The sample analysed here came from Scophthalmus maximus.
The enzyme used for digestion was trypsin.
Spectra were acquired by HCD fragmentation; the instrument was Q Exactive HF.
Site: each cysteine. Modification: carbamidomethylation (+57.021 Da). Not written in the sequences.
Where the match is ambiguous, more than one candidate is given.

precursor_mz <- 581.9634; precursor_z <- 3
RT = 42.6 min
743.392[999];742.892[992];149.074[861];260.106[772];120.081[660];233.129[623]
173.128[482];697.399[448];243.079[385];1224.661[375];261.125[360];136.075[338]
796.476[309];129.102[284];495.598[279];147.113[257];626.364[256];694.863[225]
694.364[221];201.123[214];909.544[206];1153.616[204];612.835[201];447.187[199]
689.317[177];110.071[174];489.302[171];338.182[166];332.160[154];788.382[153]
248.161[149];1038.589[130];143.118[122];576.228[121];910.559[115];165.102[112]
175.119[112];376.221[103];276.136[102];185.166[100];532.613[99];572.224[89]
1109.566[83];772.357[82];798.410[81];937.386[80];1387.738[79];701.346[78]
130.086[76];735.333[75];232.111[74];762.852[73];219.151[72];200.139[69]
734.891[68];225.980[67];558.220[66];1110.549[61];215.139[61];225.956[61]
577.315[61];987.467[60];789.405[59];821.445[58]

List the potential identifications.
MQPYADELVAHLQTK
Estimated probability: 0.99

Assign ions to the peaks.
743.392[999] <y13^2+ iso1>;742.892[992] <y13^2+>;149.074[861] <?>;260.106[772] <b2>;120.081[660] <?>;233.129[623] <PY-28 internal>
173.128[482] <?>;697.399[448] <y6>;243.079[385] <b2-17>;1224.661[375] <y11>;261.125[360] <PY internal>;136.075[338] <imm. Y>
796.476[309] <y7>;129.102[284] <y1-18>;495.598[279] <y13^3+>;147.113[257] <y1>;626.364[256] <y5>;694.863[225] <y12^2+ iso1>
694.364[221] <y12^2+>;201.123[214] <?>;909.544[206] <y8>;1153.616[204] <y10>;612.835[201] <y11^2+>;447.187[199] <PYAD internal>
689.317[177] <PYADEL internal>;110.071[174] <imm. H>;489.302[171] <y4>;338.182[166] <?>;332.160[154] <PYA internal>;788.382[153] <?>
248.161[149] <y2>;1038.589[130] <y9>;143.118[122] <?>;576.228[121] <PYADE internal>;910.559[115] <?>;165.102[112] <?>
175.119[112] <?>;376.221[103] <y3>;276.136[102] <?>;185.166[100] <?>;532.613[99] <?>;572.224[89] <?>
1109.566[83] <?>;772.357[82] <?>;798.410[81] <y14-17^2+>;937.386[80] <?>;1387.738[79] <y12>;701.346[78] <?>
130.086[76] <y1-17>;735.333[75] <?>;232.111[74] <a2>;762.852[73] <?>;219.151[72] <?>;200.139[69] <?>
734.891[68] <?>;225.980[67] <?>;558.220[66] <?>;1110.549[61] <?>;215.139[61] <?>;225.956[61] <?>
577.315[61] <y10^2+>;987.467[60] <?>;789.405[59] <?>;821.445[58] <?>